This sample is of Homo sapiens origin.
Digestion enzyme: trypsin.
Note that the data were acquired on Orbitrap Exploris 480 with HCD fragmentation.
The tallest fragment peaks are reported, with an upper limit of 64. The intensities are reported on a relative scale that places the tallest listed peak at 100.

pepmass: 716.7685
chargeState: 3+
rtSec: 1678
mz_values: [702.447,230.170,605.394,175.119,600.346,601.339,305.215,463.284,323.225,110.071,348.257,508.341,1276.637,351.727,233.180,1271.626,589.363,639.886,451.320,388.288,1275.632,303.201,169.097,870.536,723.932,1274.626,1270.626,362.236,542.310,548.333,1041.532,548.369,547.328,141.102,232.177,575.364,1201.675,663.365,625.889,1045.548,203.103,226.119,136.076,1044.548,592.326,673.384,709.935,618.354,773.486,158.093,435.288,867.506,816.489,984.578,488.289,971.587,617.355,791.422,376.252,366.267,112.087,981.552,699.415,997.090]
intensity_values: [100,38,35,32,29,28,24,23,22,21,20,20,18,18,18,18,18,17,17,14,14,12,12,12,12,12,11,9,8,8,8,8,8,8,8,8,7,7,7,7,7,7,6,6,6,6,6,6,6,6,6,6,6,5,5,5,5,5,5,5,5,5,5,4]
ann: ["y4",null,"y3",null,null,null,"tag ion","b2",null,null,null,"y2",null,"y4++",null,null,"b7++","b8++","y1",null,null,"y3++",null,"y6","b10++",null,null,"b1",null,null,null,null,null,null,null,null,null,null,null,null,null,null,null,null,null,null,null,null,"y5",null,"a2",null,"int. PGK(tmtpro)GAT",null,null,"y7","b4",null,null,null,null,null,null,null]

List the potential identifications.
(tmtpro)-GTPGK(tmtpro)GATPAPPGK(tmtpro)
Match probability: 0.99

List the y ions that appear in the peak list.
y1, y2, y3, y4, y5, y6 and y7.